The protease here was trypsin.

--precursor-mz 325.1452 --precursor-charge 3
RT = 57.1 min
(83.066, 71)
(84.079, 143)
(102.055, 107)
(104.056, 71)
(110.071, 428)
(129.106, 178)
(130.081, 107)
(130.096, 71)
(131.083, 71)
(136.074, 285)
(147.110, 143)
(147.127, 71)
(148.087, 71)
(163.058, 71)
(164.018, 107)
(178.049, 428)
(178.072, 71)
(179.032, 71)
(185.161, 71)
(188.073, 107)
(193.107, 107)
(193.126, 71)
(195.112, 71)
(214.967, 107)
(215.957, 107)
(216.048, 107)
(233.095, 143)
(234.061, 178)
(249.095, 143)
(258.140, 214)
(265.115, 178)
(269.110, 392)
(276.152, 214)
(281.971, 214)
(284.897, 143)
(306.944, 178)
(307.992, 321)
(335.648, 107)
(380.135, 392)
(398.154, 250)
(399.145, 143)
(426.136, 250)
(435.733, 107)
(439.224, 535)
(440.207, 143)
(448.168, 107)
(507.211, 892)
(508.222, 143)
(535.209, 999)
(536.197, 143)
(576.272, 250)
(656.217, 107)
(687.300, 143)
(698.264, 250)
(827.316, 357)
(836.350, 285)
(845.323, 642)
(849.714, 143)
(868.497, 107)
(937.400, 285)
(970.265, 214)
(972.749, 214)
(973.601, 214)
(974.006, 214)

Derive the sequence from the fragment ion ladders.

The precursor appears at m/z 325.1452 with charge 3+; its neutral mass is 972.414 Da.

y-ion series, C-terminus onward, starting at 19.018 (water plus a proton):
y1 147.110: +128.092 = K
y2 276.152: +129.042 = E
y3 439.224: +163.072 = Y
y4 576.272: +137.048 = H
y6 836.350: +260.078 = possibly E + M (order not shown)
Final y -> MH+: 137.07 = H

b ions in order from the N-terminus, measured from a proton (1.007):
b2 269.110: +268.103 = possibly H + M (order not shown)
b3 398.154: +129.044 = E
b4 535.209: +137.055 = H
b5 698.264: +163.055 = Y
b6 827.316: +129.052 = E
Subtracting water and the last b ion from MH+: 128.09 = K

From b 269.110, y 836.350 and the neutral mass: 131.03 = M

This spectrum was matched to HMEHYEK, which has a computed mass of 972.412 Da.

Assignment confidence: very high, 99%
Interpreted peaks: 147.11 -> y1 | 276.15 -> y2 | 439.22 -> y3 | 576.27 -> y4 | 836.35 -> y6 | 269.11 -> b2 | 398.15 -> b3 | 535.21 -> b4 | 698.26 -> b5 | 827.32 -> b6 | 130.08 -> y1-NH3 | 258.14 -> y2-H2O | 687.30 -> y5-H2O | 380.14 -> b3-H2O | 507.21 -> a4 | 84.08 -> imm(K-NH3) | 102.06 -> imm(E) | 110.07 -> imm(H) | 136.07 -> imm(Y) | 508.22 -> a4 iso1